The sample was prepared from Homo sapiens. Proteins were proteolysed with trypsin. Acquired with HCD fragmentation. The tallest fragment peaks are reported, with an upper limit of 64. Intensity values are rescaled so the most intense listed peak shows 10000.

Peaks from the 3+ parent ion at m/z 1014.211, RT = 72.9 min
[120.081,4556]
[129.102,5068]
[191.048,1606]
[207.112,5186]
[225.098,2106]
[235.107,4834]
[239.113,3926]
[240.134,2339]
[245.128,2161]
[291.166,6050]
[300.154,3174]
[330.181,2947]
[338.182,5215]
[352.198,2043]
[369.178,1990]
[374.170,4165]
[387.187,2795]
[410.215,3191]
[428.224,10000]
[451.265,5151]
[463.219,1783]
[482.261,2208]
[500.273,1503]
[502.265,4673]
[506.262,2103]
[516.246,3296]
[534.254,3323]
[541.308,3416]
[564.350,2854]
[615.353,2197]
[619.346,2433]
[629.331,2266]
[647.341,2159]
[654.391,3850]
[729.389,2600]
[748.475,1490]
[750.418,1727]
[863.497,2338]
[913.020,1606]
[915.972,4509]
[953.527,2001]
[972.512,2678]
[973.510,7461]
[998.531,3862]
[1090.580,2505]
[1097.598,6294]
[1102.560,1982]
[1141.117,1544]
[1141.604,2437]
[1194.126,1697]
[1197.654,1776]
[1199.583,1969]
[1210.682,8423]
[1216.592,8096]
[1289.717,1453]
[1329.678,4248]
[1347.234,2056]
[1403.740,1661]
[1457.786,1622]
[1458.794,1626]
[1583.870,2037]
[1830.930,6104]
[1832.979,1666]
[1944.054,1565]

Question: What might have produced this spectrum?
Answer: FSLDALITHVLPFEKINEGFDLLHSGK (prob. 0.99)

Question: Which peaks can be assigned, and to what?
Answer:
291.17,y3+
428.22,y4+
541.31,y5+
654.39,y6+
973.51,y9+
1102.56,y10+
1216.59,y11+
1329.68,y12+
1457.79,y13+
729.39,y13++
1830.93,y16+
915.97,y16++
972.51,y17++
1090.58,y19++
1141.12,y20++
1197.65,y21++
1289.72,y23++
1347.23,y24++
1403.74,y25++
235.11,b2+
463.22,b4+
534.25,b5+
647.34,b6+
998.53,b9+
1097.60,b10+
1210.68,b11+
1583.87,b14+
913.02,b16++
1194.13,b21++
129.10,y1-H2O+
410.22,y4-H2O+
1199.58,y11-NH3+
330.18,b3-H2O+
516.25,b5-H2O+
629.33,b6-H2O+
207.11,a2+
506.26,a5+
619.35,a6+
225.10,internal-HS
239.11,internal-TH
245.13,internal-PF
300.15,internal-LDA
338.18,internal-THV
352.20,internal-ITH
374.17,internal-PFE
387.19,internal-SLDA
451.27,internal-ITHV
502.27,internal-PFEK
615.35,internal-PFEKI
120.08,F immonium
1458.79,y13+ 13C

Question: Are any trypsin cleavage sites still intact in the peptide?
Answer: Missed cleavage count: 1; located after K15.